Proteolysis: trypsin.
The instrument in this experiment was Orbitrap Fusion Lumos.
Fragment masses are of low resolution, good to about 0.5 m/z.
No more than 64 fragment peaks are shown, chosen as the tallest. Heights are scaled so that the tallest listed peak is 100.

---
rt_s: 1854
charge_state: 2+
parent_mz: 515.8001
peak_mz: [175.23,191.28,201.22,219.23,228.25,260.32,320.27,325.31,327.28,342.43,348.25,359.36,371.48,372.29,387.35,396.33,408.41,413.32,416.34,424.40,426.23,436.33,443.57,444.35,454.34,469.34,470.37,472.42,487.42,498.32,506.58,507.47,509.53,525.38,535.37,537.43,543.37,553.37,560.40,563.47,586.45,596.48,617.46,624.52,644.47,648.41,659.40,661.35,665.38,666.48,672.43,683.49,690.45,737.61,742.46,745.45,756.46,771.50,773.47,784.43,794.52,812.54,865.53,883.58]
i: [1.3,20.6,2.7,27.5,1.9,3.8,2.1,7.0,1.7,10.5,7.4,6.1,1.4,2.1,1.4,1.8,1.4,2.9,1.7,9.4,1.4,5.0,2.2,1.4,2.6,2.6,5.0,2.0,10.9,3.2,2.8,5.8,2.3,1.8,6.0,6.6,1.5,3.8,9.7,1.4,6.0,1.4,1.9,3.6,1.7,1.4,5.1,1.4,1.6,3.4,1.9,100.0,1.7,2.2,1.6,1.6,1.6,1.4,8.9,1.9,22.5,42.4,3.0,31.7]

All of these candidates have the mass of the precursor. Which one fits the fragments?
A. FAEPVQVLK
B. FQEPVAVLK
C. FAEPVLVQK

A, namely FAEPVQVLK. Matched b and y ions per candidate: 12 for A, 5 for B and 9 for C.

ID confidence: confident, 99%
Fragment annotation: 683.49: y6, 812.54: y7, 883.58: y8, 219.23: b2, 794.52: y7-18, 191.28: a2, 487.42: y4, 342.43: y6^2, 348.25: b3, 359.36: y3, 586.45: y5, 470.37: y4-17, 260.32: y2, 666.48: y6-17, 865.53: y8-18, 201.22: b2-18, 320.27: a3